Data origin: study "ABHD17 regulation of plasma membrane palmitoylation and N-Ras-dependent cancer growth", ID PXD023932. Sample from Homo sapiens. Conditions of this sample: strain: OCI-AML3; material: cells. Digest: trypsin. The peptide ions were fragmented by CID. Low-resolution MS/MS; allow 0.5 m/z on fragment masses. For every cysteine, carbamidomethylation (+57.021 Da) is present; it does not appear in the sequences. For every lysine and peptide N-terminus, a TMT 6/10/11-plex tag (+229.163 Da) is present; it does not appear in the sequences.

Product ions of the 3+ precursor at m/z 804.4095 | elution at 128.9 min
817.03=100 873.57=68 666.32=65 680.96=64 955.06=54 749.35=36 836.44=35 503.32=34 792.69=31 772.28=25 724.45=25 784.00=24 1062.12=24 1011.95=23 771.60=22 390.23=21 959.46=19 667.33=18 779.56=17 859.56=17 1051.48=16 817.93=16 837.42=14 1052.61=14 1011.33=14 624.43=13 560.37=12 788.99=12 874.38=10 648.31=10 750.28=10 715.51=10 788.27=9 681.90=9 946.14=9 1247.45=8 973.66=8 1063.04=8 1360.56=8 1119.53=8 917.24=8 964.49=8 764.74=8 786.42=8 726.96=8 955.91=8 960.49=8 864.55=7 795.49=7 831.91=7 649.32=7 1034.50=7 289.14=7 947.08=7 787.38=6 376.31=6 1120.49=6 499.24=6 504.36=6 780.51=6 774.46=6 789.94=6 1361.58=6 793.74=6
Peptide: DTSDTPLCQLSQGIYLTNR
Probability correct: 99%
Formula: C99[13C]4H168N27[15N]O36S | Calculated monoisotopic mass: 2410.2001 Da | Intensity explained: 74% | Bonds covered: 13 of 18 | Protein: G-protein coupled receptor 35 (GPR35, Q9HC97) | Location: 82-100 | Protein's organism: Homo sapiens | Measured neutral mass: 2410.207 Da | Order not shown by the fragments: D1-D4, P6-L7, N18-R19
Annotation:
817.03=100 [b13++] 873.57=68 [b14++] 666.32=65 [y5] 680.96=64 [b10++] 955.06=54 [b15++] 749.35=36 [b5] 836.44=35 [y7] 503.32=34 [y4] 792.69=31 [unassigned] 772.28=25 [unassigned] 724.45=25 [b11++] 784.00=24 [unassigned] 1062.12=24 [b17++] 1011.95=23 [b16++] 771.60=22 [unassigned] 390.23=21 [y3] 959.46=19 [b7] 667.33=18 [y5 isotope] 779.56=17 [y6 or b12-H2O++] 859.56=17 [unassigned] 1051.48=16 [y9] 817.93=16 [unassigned] 837.42=14 [y7 isotope] 1052.61=14 [y9 isotope] 1011.33=14 [unassigned] 624.43=13 [b9++] 560.37=12 [b8++] 788.99=12 [unassigned] 874.38=10 [unassigned] 648.31=10 [b4] 750.28=10 [b5 isotope] 715.51=10 [b11-H2O++] 788.27=9 [b12++] 681.90=9 [unassigned] 946.14=9 [b15-H2O++] 1247.45=8 [b9] 973.66=8 [unassigned] 1063.04=8 [unassigned] 1360.56=8 [b10] 1119.53=8 [b8] 917.24=8 [unassigned] 964.49=8 [y8] 764.74=8 [unassigned] 786.42=8 [unassigned] 726.96=8 [y12++] 955.91=8 [unassigned] 960.49=8 [b7 isotope] 864.55=7 [b14-H2O++] 795.49=7 [unassigned] 831.91=7 [y14++] 649.32=7 [unassigned] 1034.50=7 [unassigned] 289.14=7 [y2] 947.08=7 [unassigned] 787.38=6 [unassigned] 376.31=6 [unassigned] 1120.49=6 [b8 isotope] 499.24=6 [unassigned] 504.36=6 [y4 isotope] 780.51=6 [unassigned] 774.46=6 [y13-H2O++] 789.94=6 [unassigned] 1361.58=6 [b10 isotope] 793.74=6 [unassigned]